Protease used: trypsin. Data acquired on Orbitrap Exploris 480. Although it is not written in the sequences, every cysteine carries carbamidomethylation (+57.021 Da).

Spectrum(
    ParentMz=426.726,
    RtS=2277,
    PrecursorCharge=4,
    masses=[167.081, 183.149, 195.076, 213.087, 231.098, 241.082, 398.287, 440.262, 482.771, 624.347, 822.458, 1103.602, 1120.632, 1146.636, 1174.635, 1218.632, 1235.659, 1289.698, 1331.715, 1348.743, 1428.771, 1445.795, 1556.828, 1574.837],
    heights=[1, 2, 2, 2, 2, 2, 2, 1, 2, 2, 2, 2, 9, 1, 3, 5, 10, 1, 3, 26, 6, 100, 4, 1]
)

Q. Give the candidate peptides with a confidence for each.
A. {"EEPIDRPSRPSPAPR": "99%"}

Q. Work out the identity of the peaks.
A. y4 at 440.262, y6 at 624.347, y9 2+ at 482.771, y10 at 1120.632, y11 at 1235.659, y12 at 1348.743, y13 at 1445.795, y14 at 1574.837, y10-NH3 at 1103.602, y11-NH3 at 1218.632, y12-NH3 at 1331.715, y13-NH3 at 1428.771, y14-H2O at 1556.828, b2-H2O at 241.082, a2 at 231.098

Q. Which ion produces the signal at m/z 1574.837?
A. m/z 1574.837 = y14; the last 14 residues (EPIDRPSRPSPAPR), charge 1+.